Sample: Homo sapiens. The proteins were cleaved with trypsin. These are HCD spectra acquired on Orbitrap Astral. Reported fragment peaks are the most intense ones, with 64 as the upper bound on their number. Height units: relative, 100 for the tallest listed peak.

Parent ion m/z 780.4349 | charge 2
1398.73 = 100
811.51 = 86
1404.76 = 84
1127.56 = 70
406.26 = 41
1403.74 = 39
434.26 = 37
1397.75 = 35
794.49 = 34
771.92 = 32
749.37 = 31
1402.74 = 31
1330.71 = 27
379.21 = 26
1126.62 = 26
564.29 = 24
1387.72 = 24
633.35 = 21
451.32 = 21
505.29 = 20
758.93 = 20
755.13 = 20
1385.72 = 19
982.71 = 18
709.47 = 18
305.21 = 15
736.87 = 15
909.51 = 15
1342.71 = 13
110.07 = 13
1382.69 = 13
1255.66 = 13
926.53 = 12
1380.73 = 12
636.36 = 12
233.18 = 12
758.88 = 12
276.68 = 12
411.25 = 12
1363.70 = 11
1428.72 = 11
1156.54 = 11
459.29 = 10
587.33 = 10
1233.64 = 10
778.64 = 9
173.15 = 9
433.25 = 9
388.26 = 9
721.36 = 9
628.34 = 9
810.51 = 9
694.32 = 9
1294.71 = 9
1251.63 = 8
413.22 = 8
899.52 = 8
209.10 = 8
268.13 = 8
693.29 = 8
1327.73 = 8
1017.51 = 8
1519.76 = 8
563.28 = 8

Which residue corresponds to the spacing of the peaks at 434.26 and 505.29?
The interval measures 71.03 and matches alanine (A), residue mass 71.04.

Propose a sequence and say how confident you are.
(+304.21)-EAEDGFRK(+304.21)
Conf.: 0.98

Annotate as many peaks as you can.
* 305.21 = tag ion
* 406.26 = y4^2
* 434.26 = b1
* 451.32 = y1
* 505.29 = b2
* 749.37 = b4
* 771.92 = p-NH3^2
* 794.49 = y4-NH3
* 811.51 = y4
* 909.51 = y5-NH3
* 926.53 = y5
* 1126.62 = y7

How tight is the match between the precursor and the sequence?
The calculated m/z equals 780.4373; accordingly, the error equals -3.1 ppm.

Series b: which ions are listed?
b1, b2 and b4.

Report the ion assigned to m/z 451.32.
The annotation at m/z 451.32 is y1, which stands for the last residue (K), charge 1+.

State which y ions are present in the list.
y1, y4, y5 and y7.